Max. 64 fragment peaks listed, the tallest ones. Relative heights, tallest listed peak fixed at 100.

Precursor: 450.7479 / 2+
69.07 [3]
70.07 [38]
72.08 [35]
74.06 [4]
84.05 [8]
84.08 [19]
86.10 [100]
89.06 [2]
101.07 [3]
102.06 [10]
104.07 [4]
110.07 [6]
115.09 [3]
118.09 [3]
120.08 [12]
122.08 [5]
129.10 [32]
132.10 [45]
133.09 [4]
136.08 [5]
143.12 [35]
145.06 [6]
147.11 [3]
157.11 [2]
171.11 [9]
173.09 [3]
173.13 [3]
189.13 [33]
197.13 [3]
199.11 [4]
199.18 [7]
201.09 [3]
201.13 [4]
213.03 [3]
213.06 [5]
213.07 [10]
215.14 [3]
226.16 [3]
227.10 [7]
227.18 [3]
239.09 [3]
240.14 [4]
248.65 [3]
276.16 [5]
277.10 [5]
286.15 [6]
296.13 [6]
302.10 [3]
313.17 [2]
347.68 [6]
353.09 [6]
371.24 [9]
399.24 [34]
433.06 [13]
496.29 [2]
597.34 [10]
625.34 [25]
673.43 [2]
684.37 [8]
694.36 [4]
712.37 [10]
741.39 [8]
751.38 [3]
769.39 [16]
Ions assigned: 132.10 y_1 | 189.13 y_2 | 276.16 y_3 | 286.15 b_2 | 399.24 b_3 | 496.29 b_4 | 248.65 b_4++ | 625.34 b_5 | 313.17 b_5++ | 712.37 b_6 | 769.39 b_7 | 171.11 y_2-H2O | 240.14 b_4-NH3++ | 694.36 b_6-H2O | 347.68 b_6-H2O++ | 751.38 b_7-H2O | 371.24 a_3 | 597.34 a_5 | 684.37 a_6 | 741.39 a_7 | 145.06 int. SG | 199.11 int. PE-CO | 227.10 int. PE | 70.07 immonium P | 84.05 immonium E-H2O | 86.10 immonium L/I | 102.06 immonium E
Plausible peptides: {"RELPESGI": 0.99}
PTMs: none | Calculated monoisotopic mass: 899.4712 Da | Precursor mass error: +11.1 ppm | Share of listed intensity explained: 61% | Backbone bonds with an ion: 6 of 7 | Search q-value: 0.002 | Taxon: Homo sapiens | Stretches of unproven order: R1-E2

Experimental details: Organism of origin: Homo sapiens. The sample: strain: HAP1; material: cultured cells; extract: HLA class I immunopeptides (W6/32 immunoprecipitation). Protease: none. Spectra were recorded on Q Exactive HF using HCD fragmentation.